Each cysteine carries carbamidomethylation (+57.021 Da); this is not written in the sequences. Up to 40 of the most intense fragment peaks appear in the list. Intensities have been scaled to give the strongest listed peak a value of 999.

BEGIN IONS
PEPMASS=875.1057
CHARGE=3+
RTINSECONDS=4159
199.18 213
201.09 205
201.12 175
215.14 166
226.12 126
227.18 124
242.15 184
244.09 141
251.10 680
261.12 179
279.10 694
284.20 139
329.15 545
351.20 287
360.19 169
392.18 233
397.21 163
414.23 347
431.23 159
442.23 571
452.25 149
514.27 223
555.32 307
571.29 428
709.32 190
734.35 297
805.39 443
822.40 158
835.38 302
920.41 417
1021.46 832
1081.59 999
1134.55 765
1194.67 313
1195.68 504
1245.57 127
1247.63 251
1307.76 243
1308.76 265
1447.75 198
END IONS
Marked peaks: 199.18 (internal-LI-CO), 201.12 (internal-SL), 215.14 (internal-LT), 227.18 (internal-LI), 244.09 (internal-EN), 251.10 (a2), 279.10 (b2), 351.20 (y3), 392.18 (b3), 514.27 (y4), 571.29 (y5), 734.35 (y6), 805.39 (y7), 835.38 (b7), 920.41 (y8), 1021.46 (y9), 1134.55 (y10), 1245.57 (b12-H2O), 1247.63 (y11), 1447.75 (y13)
Candidates:
1. DYLTENVGQGVSLIITDAYGYGFK [0.99]
Mods: none
Elemental formula: C120H179N27O39
Share of listed intensity explained: 54%
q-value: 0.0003
Measured neutral mass: 2622.295 Da
Residues the ladder does not order: D1-Y2, T4-V7, G8-V11, S12-L13, G22-K24

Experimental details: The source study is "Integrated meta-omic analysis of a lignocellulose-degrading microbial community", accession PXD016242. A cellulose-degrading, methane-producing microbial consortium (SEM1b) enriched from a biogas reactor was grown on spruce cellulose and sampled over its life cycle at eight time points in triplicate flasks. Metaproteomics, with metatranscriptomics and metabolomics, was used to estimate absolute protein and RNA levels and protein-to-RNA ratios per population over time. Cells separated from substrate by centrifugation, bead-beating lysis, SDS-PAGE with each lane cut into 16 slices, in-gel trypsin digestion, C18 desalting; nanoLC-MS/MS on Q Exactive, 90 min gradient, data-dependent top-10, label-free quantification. Cleavage enzyme: trypsin. The instrument in this experiment was Q Exactive; ions were fragmented by HCD.